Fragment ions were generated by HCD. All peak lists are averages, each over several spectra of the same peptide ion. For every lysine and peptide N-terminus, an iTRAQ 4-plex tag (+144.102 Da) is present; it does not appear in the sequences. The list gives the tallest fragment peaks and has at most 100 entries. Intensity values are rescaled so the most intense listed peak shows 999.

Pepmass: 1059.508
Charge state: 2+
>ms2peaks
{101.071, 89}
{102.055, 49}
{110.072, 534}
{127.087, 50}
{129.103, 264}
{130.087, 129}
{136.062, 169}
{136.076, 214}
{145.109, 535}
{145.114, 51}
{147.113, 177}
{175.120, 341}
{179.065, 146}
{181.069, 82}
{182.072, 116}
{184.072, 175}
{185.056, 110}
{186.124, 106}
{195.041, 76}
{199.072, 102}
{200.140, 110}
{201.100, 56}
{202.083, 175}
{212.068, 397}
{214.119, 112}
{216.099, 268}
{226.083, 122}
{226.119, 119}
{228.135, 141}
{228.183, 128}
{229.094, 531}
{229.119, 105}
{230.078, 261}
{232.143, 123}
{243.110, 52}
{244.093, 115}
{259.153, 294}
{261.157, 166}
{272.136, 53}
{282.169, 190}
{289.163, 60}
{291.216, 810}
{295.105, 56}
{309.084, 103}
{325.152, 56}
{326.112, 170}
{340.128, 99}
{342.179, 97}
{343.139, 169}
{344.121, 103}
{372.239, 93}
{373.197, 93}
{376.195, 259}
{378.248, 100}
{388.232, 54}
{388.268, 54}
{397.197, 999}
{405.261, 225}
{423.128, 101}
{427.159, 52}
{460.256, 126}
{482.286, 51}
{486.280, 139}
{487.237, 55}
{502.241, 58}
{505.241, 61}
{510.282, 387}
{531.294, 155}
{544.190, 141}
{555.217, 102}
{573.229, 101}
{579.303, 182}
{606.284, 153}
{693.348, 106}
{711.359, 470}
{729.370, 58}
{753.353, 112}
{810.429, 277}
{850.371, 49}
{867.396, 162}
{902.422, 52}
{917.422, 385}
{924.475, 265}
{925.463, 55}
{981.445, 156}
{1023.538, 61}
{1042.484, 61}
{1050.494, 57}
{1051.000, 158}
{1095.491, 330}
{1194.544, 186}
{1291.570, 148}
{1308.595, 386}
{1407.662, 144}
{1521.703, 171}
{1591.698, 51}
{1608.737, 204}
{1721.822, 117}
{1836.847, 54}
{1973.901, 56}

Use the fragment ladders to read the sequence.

With m/z 1059.508 and charge 2+, the precursor has a neutral mass of 2117.001 Da.

From a start of water plus a proton (19.018), the y ions read from the C-terminal end:
y1 175.120: +156.102 = R
y2 289.163: +114.043 = N
y3 376.195: +87.032 = S
y4 505.241: +129.046 = E
y5 606.284: +101.043 = T
y6 753.353: +147.069 = F
y7 867.396: +114.043 = N
y8 981.445: +114.049 = N
y9 1095.491: +114.046 = N
y10 1194.544: +99.053 = V
y11 1308.595: +114.051 = N
y12 1407.662: +99.067 = V
y13 1521.703: +114.041 = N
y14 1608.737: +87.034 = S
y15 1721.822: +113.085 = L/I
y16 1836.847: +115.025 = D
Difference between MH+ and the last y ion: 281.16 = H with the terminal +144.10

In the b series, reading runs from the N-terminus and begins at a proton (1.007):
b1 282.169: +281.162 = H with the terminal +144.10
b2 397.197: +115.028 = D
b3 510.282: +113.085 = L/I
b5 711.359: +201.077 = a gap that could be N + S
b6 810.429: +99.070 = V
b7 924.475: +114.046 = N
b8 1023.538: +99.063 = V

Result: HDISNVNVNNNFTESNR, 2117.001 Da (calculated). These steps cannot tell L from I.

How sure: 0.99
Ions assigned:
175.120,y1 +R
289.163,y2 +N
376.195,y3 +S
505.241,y4 +E
606.284,y5 +T
753.353,y6 +F
867.396,y7 +N
981.445,y8 +N
1095.491,y9 +N
1194.544,y10 +V
1308.595,y11 +N
1407.662,y12 +V
1521.703,y13 +N
1608.737,y14 +S
1721.822,y15 +I
1836.847,y16 +D
282.169,b1 +H
397.197,b2 +D
510.282,b3 +I
711.359,b5 +SN
810.429,b6 +V
924.475,b7 +N
1023.538,b8 +V
272.136,y2-17
487.237,y4-18
850.371,y7-17
1291.570,y11-17
1591.698,y14-17
579.303,b4-18
693.348,b5-18
482.286,a3
1050.494,precursor-18(2+)
1051.000,precursor-17(2+)
184.072,int SN-18
186.124,int NV-28
201.100,int NN-28
202.083,int SN
214.119,int NV
229.094,int NN
229.119,int DI
343.139,int NNN
102.055,imm. E
110.072,imm. H
145.109,whole tag
925.463,b7 13C